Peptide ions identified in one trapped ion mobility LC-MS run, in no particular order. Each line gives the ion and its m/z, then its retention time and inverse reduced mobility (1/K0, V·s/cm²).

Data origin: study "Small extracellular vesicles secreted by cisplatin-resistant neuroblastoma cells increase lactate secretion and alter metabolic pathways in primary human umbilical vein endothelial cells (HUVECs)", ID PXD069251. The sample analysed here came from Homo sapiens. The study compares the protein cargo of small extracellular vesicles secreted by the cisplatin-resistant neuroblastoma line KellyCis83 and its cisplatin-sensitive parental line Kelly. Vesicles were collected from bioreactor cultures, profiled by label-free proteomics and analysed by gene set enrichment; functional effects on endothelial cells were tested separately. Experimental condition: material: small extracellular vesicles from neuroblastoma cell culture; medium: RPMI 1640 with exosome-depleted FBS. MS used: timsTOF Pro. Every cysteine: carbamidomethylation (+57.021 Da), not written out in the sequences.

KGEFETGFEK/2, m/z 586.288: 15.7 min, 1/K0 0.887
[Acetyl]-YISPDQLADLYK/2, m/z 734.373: 51.1 min, 1/K0 1.007
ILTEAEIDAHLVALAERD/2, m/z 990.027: 45.0 min, 1/K0 1.241
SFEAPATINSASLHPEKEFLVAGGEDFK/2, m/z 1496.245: 39.4 min, 1/K0 1.395
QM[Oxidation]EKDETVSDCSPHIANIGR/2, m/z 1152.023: 18.1 min, 1/K0 1.184
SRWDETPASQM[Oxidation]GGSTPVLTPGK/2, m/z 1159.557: 24.2 min, 1/K0 1.218
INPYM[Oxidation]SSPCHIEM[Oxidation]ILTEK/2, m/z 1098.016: 34.3 min, 1/K0 1.237
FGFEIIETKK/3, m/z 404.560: 31.2 min, 1/K0 0.743
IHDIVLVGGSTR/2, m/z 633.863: 24.4 min, 1/K0 0.900
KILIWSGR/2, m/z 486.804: 23.7 min, 1/K0 0.861
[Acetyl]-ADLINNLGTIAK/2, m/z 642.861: 41.0 min, 1/K0 0.943
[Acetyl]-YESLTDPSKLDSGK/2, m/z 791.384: 28.8 min, 1/K0 1.044
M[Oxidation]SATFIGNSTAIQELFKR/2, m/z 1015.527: 43.2 min, 1/K0 1.257
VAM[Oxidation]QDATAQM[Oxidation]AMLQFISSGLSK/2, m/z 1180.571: 52.1 min, 1/K0 1.288
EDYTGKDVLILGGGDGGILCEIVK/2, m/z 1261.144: 50.5 min, 1/K0 1.304
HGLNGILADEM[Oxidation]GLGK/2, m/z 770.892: 28.1 min, 1/K0 1.013
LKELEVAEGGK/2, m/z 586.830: 15.1 min, 1/K0 0.906
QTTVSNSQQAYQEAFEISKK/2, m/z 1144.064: 26.8 min, 1/K0 1.203
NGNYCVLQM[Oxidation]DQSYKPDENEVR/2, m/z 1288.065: 24.0 min, 1/K0 1.223
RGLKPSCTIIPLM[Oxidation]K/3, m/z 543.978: 21.8 min, 1/K0 0.860
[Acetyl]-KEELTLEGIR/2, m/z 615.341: 29.2 min, 1/K0 0.914